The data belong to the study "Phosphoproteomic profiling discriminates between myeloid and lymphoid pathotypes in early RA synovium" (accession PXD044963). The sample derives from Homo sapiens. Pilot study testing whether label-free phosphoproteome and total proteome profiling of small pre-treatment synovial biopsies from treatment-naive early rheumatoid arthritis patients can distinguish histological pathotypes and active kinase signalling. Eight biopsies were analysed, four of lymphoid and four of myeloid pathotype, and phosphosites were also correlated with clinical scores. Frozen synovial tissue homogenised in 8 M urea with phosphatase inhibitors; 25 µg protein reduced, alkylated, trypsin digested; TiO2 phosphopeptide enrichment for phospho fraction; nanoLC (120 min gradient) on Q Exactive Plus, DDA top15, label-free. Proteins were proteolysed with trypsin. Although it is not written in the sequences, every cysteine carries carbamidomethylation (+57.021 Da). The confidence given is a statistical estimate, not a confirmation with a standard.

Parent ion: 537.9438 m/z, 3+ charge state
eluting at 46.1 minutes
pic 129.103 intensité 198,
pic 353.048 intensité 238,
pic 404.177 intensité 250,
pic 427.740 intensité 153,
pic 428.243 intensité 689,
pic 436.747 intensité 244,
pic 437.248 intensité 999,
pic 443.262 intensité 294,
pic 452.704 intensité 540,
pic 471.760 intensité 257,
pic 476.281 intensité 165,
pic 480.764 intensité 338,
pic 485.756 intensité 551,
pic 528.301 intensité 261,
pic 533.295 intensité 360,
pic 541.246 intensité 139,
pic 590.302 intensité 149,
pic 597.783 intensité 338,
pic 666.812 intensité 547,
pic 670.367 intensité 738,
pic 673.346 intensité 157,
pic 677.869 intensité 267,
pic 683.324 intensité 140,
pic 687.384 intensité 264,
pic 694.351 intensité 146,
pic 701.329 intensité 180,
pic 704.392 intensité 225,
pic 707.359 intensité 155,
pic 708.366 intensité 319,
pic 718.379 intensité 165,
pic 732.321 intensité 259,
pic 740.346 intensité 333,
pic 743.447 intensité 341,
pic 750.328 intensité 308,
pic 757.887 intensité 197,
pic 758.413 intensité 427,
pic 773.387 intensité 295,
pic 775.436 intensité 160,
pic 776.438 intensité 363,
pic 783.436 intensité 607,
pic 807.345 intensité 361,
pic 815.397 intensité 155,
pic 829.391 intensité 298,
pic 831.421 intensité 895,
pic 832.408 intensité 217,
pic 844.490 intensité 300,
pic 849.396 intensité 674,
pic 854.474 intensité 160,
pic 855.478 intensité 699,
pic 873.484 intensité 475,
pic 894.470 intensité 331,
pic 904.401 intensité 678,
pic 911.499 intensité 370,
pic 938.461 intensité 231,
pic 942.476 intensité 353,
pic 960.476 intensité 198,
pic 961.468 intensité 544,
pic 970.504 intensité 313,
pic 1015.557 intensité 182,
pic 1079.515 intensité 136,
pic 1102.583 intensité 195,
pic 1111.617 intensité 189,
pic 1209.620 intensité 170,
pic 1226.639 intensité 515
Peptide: PCKDTVQIHDITGK 0.99
Mass error: +0.6 ppm; Source protein: Fibrinogen gamma chain (FGG, P02679); Position in protein: 164-177; Taxon: Homo sapiens; Cleavage: one end was not made by the enzyme; Order not fixed by the main ion series: T5-V6, I11-K14
Ion assignments: 783.436: y7 | 1226.639: y11 | 911.499: y8 | 533.295: y5 | 942.476: b8 | 597.783: b10++ | 894.470: y8-NH3 | 829.391: b7 | 677.869: y12++ | 129.103: y1-H2O | 757.887: y13++ | 1111.617: y10 | 701.329: b6 | 1209.620: y11-NH3 | 683.324: b6-H2O